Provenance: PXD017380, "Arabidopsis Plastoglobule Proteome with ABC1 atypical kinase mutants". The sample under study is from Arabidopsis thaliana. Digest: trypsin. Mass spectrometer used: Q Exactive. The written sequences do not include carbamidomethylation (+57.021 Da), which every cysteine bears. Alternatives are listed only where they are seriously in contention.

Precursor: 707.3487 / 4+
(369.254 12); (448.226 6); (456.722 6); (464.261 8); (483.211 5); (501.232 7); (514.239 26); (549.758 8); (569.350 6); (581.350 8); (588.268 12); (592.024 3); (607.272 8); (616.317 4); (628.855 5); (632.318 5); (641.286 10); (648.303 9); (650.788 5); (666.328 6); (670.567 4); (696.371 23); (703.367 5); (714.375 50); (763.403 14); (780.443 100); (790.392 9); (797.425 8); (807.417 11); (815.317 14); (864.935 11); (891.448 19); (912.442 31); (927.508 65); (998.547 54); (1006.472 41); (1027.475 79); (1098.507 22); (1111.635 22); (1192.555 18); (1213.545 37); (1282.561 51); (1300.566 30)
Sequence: LVRPDDTDDADSVGDGSLAFPNHVSVK [firm, 99%]
Chemical formula: C120H188N34O45
Intensity explained: 86%
Observed mass: 2825.366 Da
Specificity: one end was not made by the enzyme
Fragment assignments: y7 780.44; b9 1027.48; y8 927.51; y9 998.55; b12-H2O 1282.56; y14++ 714.38; y20-H2O++ 1006.47; b11 1213.55; b8 912.44; b12 1300.57; b9++ 514.24; b6 696.37; b10 1098.51; y10 1111.64; y18-H2O++ 891.45; y7-NH3 763.40; b3 369.25; y17++ 864.94; y16++ 807.42; b11++ 607.27; b5 581.35; b10++ 549.76; b7 797.43; y8++ 464.26; b8++ 456.72; y5 569.35; b12++ 650.79